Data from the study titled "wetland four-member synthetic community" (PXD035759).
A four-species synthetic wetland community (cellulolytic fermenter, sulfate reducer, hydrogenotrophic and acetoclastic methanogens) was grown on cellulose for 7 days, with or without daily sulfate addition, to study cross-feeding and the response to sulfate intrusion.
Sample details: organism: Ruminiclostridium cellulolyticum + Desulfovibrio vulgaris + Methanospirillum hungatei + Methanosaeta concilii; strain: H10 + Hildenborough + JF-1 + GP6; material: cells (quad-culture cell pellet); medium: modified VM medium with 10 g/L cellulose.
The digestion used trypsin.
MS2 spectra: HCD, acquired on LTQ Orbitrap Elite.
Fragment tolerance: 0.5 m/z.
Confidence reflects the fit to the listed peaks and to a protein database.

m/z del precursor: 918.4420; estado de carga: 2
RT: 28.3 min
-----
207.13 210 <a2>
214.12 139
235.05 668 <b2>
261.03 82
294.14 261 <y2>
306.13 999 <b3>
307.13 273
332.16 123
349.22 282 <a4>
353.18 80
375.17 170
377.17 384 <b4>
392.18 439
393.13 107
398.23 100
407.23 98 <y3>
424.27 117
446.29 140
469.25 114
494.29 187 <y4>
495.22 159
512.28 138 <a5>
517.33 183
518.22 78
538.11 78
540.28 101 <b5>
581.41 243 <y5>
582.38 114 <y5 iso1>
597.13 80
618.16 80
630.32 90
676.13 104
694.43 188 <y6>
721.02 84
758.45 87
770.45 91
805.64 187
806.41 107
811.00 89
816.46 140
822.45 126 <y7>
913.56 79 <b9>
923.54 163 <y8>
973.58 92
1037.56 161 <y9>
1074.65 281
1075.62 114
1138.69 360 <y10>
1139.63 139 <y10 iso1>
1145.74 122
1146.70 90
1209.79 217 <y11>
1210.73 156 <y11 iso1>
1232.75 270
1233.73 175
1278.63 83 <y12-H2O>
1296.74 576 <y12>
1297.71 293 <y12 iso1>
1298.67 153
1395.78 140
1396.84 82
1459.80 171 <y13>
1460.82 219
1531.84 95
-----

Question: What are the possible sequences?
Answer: {"YAAAYSATNTQLSSIM(ox)K": "99%"}

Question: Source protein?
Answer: SLH domain-containing protein (Ccel_0846, B8I8I8, Ruminiclostridium cellulolyticum), residues 293 to 309.

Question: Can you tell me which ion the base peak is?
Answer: For m/z 306.13, the assignment is b3: the first 3 residues (YAA), charge 1+.

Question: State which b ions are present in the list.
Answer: b2, b3, b4, b5 and b9.